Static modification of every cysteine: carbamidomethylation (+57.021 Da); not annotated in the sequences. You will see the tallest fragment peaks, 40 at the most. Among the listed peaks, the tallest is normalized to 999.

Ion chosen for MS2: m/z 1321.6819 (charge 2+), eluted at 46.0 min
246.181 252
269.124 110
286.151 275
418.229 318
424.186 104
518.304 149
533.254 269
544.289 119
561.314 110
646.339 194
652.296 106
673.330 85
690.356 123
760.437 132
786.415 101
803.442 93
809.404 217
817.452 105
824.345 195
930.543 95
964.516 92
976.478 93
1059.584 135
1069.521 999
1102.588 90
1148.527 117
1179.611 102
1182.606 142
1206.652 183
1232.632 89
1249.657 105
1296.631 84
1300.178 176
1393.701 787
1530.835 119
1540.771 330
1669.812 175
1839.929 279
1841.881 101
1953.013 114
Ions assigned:
* 246.181 = y2
* 418.229 = y4
* 533.254 = y5
* 646.339 = y6
* 809.404 = y7
* 1069.521 = y9
* 1182.606 = y10
* 1393.701 = y12
* 1540.771 = y13
* 1669.812 = y14
* 1839.929 = y16
* 1953.013 = y17
* 286.151 = b2
* 561.314 = b4
* 690.356 = b5
* 803.442 = b6
* 1102.588 = b9
* 1249.657 = b10
* 269.124 = b2-17
* 544.289 = b4-17
* 673.330 = b5-17
* 786.415 = b6-17
* 1232.632 = b10-17
* 424.186 = int. PYY
* 652.296 = int. PYYID
Best candidate: NK[Carbamyl]KFELGLEFPNLPYYIDGDVK (70%); else [Carbamyl]-NKKFELGLEFPNLPYYIDGDVK (20%)
Protein match: Glutathione S-transferase class-mu 26 kDa isozyme (P08515)
Neutral mass: 2641.349 Da

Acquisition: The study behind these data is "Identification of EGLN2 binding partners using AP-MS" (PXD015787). Taxonomy: Homo sapiens. Recorded for this sample: material: cell lysate GST pull-down; extract: GST affinity purification, tryptic peptides. The proteins were cleaved with trypsin. Spectra were recorded on Q Exactive using HCD fragmentation.